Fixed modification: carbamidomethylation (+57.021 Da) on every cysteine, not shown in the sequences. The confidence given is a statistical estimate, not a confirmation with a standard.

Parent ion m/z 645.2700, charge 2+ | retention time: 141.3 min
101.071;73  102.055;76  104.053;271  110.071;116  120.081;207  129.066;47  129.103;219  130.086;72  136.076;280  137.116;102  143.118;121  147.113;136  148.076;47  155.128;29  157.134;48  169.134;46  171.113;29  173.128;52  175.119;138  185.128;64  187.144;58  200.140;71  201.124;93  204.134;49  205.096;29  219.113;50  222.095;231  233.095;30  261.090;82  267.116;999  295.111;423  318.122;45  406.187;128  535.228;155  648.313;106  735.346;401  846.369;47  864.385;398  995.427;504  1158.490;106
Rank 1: MYMESLEACR
Assignment confidence: very high
Formula: C52H84N14O18S3
Intensity explained: 70%
Source protein: Sp110 nuclear body protein (SP110, Q9HB58)
Protein positions: 47-56
Measured neutral mass: 1288.525 Da
Order not fixed by the main ion series: A8-C9
Peak labels:
* 102.06 = Imm-E
* 104.05 = Imm-M
* 136.08 = Imm-Y
* 173.13 = int SL-28
* 175.12 = y1
* 201.12 = int SL
* 233.10 = int ME-28
* 261.09 = int ME
* 267.12 = a2
* 295.11 = b2
* 318.12 = y2-17
* 406.19 = y3
* 535.23 = y4
* 648.31 = y5
* 735.35 = y6
* 846.37 = y7-18
* 864.39 = y7
* 995.43 = y8
* 1158.49 = y9

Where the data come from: Source species: Homo sapiens. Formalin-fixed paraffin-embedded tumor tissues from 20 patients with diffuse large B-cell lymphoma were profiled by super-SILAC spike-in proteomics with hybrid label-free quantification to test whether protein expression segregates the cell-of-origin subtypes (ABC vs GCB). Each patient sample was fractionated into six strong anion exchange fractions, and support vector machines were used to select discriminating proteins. Conditions of this sample: material: formalin-fixed paraffin-embedded tumor tissue; clinical group: diffuse large B-cell lymphoma; mixed: patient tumor and super-SILAC cell line standard; extract: tryptic peptides, strong anion exchange fractionation. Digestion was done with trypsin. Fragment ions were generated by HCD.